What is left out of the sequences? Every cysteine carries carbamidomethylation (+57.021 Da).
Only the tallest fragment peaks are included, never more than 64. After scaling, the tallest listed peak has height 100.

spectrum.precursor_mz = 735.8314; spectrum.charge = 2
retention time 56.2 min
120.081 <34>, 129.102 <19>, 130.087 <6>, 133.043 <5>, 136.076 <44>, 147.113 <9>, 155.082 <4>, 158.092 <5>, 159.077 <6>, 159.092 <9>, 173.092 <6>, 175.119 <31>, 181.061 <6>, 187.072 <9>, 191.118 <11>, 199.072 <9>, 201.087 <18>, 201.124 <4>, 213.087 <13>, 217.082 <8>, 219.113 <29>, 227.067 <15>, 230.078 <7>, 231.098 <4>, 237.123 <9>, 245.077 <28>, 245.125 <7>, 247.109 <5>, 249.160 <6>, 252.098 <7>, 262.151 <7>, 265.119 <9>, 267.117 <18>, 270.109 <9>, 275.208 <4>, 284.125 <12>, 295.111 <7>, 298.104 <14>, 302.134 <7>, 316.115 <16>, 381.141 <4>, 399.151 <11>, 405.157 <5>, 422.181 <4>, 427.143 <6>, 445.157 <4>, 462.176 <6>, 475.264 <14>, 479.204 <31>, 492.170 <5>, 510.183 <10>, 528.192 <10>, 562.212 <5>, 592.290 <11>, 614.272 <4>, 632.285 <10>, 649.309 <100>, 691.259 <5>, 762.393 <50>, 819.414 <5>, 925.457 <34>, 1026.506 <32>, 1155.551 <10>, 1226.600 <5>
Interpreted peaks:
immonium C(cam): 133.043
immonium Y: 136.076
y1-17: 158.092
int. DA-28: 159.077
int. AE-28: 173.092
y1: 175.119
int. DA: 187.072
int. AE: 201.087
int. ET-18: 213.087
a2: 217.082
b2-18: 227.067
int. ET: 231.098
int. TY-28: 237.123
b2: 245.077
y2-17: 245.125
int. TY-18: 247.109
y2: 262.151
int. TY: 265.119
int. AET-18: 284.125
b3-18: 298.104
int. AET: 302.134
b3: 316.115
y3-17: 405.157
y3: 422.181
b4-18: 427.143
b4: 445.157
y4-17: 462.176
y4: 479.204
b5-18: 528.192
y5: 592.290
y6-17: 632.285
y6: 649.309
b6-18: 691.259
y7: 762.393
y8: 925.457
y9: 1026.506
y10: 1155.551
Interpretation: EDAETYIGLGCSR
How sure: secure
Modified residues: only the fixed ones
Chemical formula: C60H95N17O24S
Monoisotopic mass: 1469.6457 Da
Error: +1.8 ppm
Share of listed intensity explained: 70%
Bonds covered: 11 of 12
Source protein: Deoxyribose-phosphate aldolase (deoC, Q73QJ5)
Protein's organism: Treponema denticola
Neutral mass: 1469.648 Da
Order not shown by the fragments: E1-D2

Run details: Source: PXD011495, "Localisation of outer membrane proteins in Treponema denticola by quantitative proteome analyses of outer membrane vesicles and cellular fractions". The sample is from Treponema denticola ATCC 35405. Conditions of this sample: strain: ATCC 35405. Protein digestion was performed with trypsin. Instrument = Q Exactive; fragmentation = HCD.